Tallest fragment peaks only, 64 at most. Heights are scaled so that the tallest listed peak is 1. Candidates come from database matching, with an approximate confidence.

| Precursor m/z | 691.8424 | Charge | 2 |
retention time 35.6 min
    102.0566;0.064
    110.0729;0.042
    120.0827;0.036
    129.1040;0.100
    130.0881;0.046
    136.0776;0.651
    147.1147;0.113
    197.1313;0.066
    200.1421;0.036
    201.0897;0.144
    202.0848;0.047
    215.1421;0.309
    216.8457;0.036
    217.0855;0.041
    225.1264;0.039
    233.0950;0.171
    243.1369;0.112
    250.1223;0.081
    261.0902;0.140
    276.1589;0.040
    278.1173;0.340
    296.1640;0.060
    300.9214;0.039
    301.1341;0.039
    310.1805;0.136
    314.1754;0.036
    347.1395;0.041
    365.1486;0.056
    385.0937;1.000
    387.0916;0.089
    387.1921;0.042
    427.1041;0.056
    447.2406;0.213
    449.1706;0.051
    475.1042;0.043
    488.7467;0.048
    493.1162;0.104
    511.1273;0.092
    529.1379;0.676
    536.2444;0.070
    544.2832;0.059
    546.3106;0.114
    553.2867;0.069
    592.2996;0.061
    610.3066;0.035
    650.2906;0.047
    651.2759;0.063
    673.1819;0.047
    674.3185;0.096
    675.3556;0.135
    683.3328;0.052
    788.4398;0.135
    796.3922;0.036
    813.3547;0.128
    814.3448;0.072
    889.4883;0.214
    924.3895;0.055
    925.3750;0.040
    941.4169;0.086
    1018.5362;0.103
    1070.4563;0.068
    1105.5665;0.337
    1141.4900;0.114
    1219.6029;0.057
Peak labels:
147.11	y(1)+
310.18	y(2)+
447.24	y(3)+
546.31	y(4)+
675.36	y(5)+
788.44	y(6)+
889.49	y(7)+
1018.54	y(8)+
1105.57	y(9)+
553.29	y(9)++
1219.60	y(10)+
610.31	y(10)++
278.12	b(2)+
365.15	b(3)+
129.10	y(1)-H2O+
130.09	y(1)-NH3+
544.28	y(9)-H2O++
261.09	b(2)-NH3+
347.14	b(3)-H2O+
250.12	a(2)+
683.33	prec-NH3++
197.13	int TL-H2O
202.08	int NS
215.14	int TL
217.09	int SE
301.13	int HY
102.06	E immonium
110.07	H immonium
136.08	Y immonium
Assignment: YNSETLEVHYK
Probability: 0.99
Not ruled out: none in contention
Modified residues: none
Chemical formula: C62H91N15O21
Calculated mass: 1381.6514 Da
Intensity explained: 49%
Backbone bonds with an ion: 10 of 10
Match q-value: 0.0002
Precursor neutral mass: 1381.670 Da
Residues the ladder does not order: none
Likely interfering peptide: ELAEQYNMEEK, 2+, precursor 692.32. Ions: b(2)+ 243.14, y(2)+ 276.16, b(3)+ 314.18, y(4)+ 536.24, y(5)+ 650.29, y(6)+ 813.35, y(7)+ 941.42, y(8)+ 1070.46, y(9)+ 1141.49

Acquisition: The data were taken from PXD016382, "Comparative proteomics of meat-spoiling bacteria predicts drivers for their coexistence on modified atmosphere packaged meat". The proteins were cleaved with trypsin. Spectra from Q Exactive HF-X, fragmentation method HCD.